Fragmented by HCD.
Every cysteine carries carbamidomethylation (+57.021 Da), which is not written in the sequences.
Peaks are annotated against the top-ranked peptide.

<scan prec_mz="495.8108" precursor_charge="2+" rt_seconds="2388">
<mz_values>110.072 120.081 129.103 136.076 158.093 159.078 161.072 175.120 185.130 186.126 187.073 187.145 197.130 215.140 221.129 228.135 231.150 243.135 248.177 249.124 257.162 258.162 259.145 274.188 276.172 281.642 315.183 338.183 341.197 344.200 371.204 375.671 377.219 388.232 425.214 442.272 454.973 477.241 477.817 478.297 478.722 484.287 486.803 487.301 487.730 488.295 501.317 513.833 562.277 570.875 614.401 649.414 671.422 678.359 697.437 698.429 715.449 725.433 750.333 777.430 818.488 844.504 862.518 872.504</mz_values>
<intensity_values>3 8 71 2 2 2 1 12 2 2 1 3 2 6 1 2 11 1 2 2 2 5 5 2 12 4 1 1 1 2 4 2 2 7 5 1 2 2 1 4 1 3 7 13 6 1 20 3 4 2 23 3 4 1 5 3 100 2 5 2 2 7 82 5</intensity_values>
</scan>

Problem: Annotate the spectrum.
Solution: 175.120: y1 +R, 274.188: y2 +V, 388.232: y3 +N, 501.317: y4 +L, 614.401: y5 +I, 715.449: y6 +T, 862.518: y7 +F, 276.172: b2 +KF, 377.219: b3 +T, 158.093: y1-NH3, 257.162: y2-NH3, 371.204: y3-NH3, 484.287: y4-NH3, 697.437: y6-H2O, 844.504: y7-H2O, 258.162: b2-H2O, 259.145: b2-NH3, 248.177: a2, 486.803: precursor-H2O 2+, 487.301: precursor-NH3 2+, 187.145: int(TI-CO), 197.130: int(TI-H2O), 215.140: int(TI), 221.129: int(FT-CO), 228.135: int(LN), 249.124: int(FT), 120.081: imm(F)

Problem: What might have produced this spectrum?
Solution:
#1 KFTILNVR	99%

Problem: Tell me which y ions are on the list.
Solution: y1, y2, y3, y4, y5, y6 and y7.

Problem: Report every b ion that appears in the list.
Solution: b2 and b3.

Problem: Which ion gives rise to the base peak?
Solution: The identity of the m/z 715.449 peak is y6: the last 6 residues (TILNVR), charge 1+.